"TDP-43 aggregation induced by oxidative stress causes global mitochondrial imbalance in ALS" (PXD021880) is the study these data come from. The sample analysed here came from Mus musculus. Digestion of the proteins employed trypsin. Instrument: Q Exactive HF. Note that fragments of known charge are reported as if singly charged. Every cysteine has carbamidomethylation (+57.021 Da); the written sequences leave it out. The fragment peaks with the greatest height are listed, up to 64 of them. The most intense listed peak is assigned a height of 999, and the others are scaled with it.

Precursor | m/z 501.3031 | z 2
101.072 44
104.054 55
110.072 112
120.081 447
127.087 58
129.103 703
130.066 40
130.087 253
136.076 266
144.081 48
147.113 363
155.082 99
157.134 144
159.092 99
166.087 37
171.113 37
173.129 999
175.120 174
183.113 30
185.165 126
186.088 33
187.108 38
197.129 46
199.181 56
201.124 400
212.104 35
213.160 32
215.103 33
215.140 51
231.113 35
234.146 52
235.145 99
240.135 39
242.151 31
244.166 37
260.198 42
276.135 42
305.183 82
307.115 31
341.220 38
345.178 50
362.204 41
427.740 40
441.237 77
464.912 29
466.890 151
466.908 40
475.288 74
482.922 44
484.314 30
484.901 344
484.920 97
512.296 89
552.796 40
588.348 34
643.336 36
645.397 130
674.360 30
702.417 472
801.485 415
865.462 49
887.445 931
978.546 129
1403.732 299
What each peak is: 147.11 (y1 +K) | 234.15 (y2 +S) | 362.20 (y3 +Q) | 475.29 (y4 +L) | 645.40 (y6 +GL) | 702.42 (y7 +G) | 801.49 (y8 +V) | 201.12 (b2 +SI) | 129.10 (y1-H2O) | 130.09 (y1-NH3) | 345.18 (y3-NH3) | 183.11 (b2-H2O) | 173.13 (a2) | 341.22 (internal-GGLL) | 101.07 (imm(Q))
Leading candidate: SIVGGLLQSK [0.99]
Mods: none | Precursor error: -0.0 ppm | Share of listed intensity explained: 45% | Bonds covered: 7 of 9 | Source protein: Nuclear pore complex protein Nup98-Nup96 (Nup98, Q6PFD9) | Position in protein: 1042-1051 | Organism: Mus musculus | Precursor neutral mass: 1000.592 Da